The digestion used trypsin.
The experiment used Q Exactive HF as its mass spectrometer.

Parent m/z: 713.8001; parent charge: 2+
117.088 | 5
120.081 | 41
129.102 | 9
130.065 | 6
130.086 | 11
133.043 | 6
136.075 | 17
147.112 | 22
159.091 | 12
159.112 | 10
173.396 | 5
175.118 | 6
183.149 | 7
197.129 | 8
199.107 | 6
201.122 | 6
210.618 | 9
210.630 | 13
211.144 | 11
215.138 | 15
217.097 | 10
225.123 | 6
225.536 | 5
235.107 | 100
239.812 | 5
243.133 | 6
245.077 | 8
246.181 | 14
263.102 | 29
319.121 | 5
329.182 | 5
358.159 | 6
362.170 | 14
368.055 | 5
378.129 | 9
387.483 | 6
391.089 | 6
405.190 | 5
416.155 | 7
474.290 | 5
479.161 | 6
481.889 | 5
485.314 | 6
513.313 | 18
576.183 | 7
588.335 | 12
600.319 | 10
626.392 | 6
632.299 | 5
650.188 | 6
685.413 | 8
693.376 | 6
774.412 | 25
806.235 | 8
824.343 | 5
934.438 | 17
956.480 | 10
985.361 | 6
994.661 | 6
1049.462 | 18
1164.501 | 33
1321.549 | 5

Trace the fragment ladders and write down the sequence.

The precursor's neutral mass is 1425.586 Da, given m/z 713.8001 and charge 2+.

y ladder from the C-terminus, baseline water + proton = 19.018:
y1 147.112: +128.094 = K
y2 246.181: +99.069 = V
y4 474.290: +228.109 = perhaps D + L/I, or E + V, or M + P (order unknown)
y5 588.335: +114.045 = N
y6 774.412: +186.077 = W
y7 934.438: +160.026 = C(+57.02)
y8 1049.462: +115.024 = D
y9 1164.501: +115.039 = D
From: last y ion; to: whole peptide (MH+); difference: 262.09 = perhaps D + F, or M + M (order unknown)

b series | from N-terminus | start H+ (1.007):
b2 263.102: +262.095 = perhaps D + F, or M + M (order unknown)
b3 378.129: +115.027 = D

Sequence with mass gaps: <gap 262.095>DDC[+57.0215]WN<gap 228.109>VK.

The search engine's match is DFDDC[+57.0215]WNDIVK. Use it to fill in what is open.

DF accounts for the 262.095 gap (calc. 262.095).
DI accounts for the 228.109 gap (calc. 228.111).
Its calculated mass is 1425.587 Da, and the precursor gives 1425.586.

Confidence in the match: confident, 99%
Fragment ions: 147.11 = y1 | 246.18 = y2 | 474.29 = y4 | 588.34 = y5 | 774.41 = y6 | 934.44 = y7 | 1049.46 = y8 | 1164.50 = y9 | 263.10 = b2 | 378.13 = b3 | 129.10 = y1-H2O | 130.09 = y1-NH3 | 235.11 = a2 | 391.09 = internal DDC[+57.0215] | 416.16 = internal WND | 576.18 = internal DC[+57.0215]WN | 120.08 = F immonium | 133.04 = C(cam) immonium | 159.09 = W immonium